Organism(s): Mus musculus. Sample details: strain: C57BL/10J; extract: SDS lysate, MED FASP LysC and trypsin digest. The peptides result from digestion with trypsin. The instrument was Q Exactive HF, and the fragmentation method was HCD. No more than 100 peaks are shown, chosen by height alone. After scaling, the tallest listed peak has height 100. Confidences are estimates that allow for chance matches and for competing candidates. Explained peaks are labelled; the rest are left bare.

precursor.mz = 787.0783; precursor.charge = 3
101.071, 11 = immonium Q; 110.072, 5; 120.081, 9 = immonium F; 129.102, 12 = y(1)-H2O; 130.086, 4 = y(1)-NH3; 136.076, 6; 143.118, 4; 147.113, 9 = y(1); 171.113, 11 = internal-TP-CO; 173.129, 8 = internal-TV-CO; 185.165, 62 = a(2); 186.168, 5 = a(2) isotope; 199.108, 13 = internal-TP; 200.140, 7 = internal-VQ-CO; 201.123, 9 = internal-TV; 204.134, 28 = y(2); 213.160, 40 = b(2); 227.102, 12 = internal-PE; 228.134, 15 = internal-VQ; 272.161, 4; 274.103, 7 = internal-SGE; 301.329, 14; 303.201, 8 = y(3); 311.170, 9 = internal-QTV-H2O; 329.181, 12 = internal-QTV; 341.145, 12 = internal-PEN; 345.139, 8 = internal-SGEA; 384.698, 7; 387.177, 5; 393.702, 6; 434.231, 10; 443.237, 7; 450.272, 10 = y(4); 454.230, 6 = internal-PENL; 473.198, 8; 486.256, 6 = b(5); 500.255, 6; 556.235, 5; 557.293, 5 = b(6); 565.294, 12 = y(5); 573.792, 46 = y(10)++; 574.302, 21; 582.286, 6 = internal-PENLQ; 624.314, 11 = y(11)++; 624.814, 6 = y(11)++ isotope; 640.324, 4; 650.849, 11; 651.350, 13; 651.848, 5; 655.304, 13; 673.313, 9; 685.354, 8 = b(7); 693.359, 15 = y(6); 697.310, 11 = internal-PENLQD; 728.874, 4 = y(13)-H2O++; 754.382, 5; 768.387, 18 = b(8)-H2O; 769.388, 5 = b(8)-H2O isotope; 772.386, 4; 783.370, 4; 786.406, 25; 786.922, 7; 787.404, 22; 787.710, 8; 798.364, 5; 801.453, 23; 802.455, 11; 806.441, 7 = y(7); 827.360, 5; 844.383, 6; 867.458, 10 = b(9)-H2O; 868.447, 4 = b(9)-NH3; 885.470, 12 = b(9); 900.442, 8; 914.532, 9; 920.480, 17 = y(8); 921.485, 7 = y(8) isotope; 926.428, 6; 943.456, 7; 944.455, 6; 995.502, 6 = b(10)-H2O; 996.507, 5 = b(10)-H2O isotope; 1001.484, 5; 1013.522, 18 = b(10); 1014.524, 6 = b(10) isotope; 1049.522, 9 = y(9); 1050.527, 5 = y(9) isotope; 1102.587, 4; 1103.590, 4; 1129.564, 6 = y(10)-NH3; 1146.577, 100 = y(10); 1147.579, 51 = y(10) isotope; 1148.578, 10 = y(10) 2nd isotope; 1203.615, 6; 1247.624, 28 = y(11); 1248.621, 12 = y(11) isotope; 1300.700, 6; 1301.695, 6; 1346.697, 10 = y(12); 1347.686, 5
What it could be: {"IVSGEAQTVQVTPENLQDFVGK": "secure, 99%"}
Modified residues: none
Calculated mass: 2358.2067 Da
Precursor mass error: +2.7 ppm
Bond coverage: 17 of 21
From protein: Lon protease homolog, mitochondrial (Lonp1, Q8CGK3)
Location: 716-737
Protein's organism: Mus musculus
Measured neutral mass: 2358.213 Da